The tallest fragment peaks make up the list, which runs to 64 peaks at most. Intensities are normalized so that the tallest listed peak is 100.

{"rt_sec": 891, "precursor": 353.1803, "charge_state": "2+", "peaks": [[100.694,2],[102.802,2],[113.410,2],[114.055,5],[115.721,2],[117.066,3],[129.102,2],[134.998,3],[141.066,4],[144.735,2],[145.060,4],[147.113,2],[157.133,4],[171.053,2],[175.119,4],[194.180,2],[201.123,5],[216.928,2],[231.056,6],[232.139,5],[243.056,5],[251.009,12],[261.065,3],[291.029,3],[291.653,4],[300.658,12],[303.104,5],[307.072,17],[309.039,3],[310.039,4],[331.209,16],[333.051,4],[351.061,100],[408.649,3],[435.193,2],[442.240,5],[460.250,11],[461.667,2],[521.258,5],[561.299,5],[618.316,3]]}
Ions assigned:
117.07 a2
145.06 b2
175.12 y1
232.14 y2
300.66 y6-H2O++
331.21 y3
442.24 y4-H2O
460.25 y4
561.30 y5
618.32 y6
Proposed peptide: SGTEVGR
ID confidence: 0.99
Lower-ranked matches: none close
Chemical formula: C27H48N10O12 | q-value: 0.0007 | Neutral mass: 704.346 Da

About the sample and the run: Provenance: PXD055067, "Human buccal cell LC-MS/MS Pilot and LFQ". The material is from Homo sapiens. Sample details: material: buccal epithelial cells; clinical group: schizophrenia. Cleaved with trypsin. Fragmentation: HCD; instrument: Q Exactive HF-X.